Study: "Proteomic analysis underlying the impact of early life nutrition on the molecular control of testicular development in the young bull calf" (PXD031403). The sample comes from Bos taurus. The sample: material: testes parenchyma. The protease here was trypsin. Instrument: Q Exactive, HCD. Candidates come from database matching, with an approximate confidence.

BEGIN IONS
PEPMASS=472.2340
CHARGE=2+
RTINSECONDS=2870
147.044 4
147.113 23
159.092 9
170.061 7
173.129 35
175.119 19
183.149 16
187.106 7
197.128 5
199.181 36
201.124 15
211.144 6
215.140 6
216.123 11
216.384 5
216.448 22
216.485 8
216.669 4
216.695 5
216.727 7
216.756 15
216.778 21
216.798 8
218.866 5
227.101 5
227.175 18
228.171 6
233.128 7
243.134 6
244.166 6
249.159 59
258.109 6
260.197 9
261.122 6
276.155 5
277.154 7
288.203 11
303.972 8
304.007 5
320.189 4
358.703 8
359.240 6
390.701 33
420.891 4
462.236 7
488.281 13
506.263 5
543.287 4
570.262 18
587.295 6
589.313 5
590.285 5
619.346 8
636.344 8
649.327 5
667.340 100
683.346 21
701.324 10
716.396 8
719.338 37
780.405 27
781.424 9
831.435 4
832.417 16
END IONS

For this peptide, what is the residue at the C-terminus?
K (lysine).

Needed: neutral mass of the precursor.
942.453 Da, obtained as 2 × (m/z − 1.00728).

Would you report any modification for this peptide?
Yes, the peptide has oxidation on M5.

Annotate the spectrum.
147.113 (y1), 276.155 (y2), 570.262 (y4), 683.346 (y5), 780.405 (y6), 390.701 (y6^2), 261.122 (b2), 506.263 (y4-CH4SO), 619.346 (y5-CH4SO), 716.396 (y6-CH4SO), 358.703 (y6-CH4SO^2), 233.128 (a2)

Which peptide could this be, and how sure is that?
YPIFM(ox)EK
Estimated confidence: 0.99

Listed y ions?
y1, y2, y4, y5 and y6.